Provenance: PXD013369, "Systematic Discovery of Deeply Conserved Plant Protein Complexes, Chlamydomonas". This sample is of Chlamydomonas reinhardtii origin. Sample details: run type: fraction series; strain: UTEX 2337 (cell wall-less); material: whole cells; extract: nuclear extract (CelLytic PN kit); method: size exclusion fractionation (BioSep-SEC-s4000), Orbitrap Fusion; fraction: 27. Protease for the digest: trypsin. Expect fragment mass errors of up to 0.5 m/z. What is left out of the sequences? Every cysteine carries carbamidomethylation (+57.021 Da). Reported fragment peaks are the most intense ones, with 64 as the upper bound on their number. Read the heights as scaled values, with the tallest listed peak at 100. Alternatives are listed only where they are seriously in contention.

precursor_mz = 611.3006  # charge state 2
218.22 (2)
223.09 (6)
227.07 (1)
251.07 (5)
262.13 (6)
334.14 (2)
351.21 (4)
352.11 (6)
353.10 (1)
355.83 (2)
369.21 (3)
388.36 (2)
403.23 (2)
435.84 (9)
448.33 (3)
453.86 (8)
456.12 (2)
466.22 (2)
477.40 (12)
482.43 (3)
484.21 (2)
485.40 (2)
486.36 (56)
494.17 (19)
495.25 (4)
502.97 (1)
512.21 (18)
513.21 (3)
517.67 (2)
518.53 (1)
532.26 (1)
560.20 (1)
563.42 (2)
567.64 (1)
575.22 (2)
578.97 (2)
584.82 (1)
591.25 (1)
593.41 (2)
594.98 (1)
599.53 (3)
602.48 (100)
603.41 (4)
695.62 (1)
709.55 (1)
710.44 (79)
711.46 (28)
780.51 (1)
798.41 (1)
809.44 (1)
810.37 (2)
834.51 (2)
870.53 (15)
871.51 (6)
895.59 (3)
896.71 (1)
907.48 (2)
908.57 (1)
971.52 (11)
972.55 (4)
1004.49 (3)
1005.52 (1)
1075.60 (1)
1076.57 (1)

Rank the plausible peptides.
SYTCPPGAAVAK [near certain, 99%]

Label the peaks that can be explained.
602.48: p-H2O 2+, 710.44: y8, 486.36: y10 2+, 711.46: y8 isotope, 494.17: b4-H2O, 512.21: b4, 870.53: y9, 477.40: y10-H2O 2+, 971.52: y10, 435.84: y9 2+, 352.11: b3, 223.09: a2, 871.51: y9 isotope, 251.07: b2, 495.25: b4-H2O isotope, 972.55: y10 isotope, 513.21: b4 isotope, 1004.49: b10, 484.21: a4, 355.83: y8 2+, 218.22: y2, 353.10: b3 isotope, 1005.52: b10 isotope

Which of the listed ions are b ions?
b2, b3, b4 and b10.

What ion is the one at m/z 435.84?
m/z 435.84 is assigned as y9 2+, that is, the last 9 residues (CPPGAAVAK), charge 2+.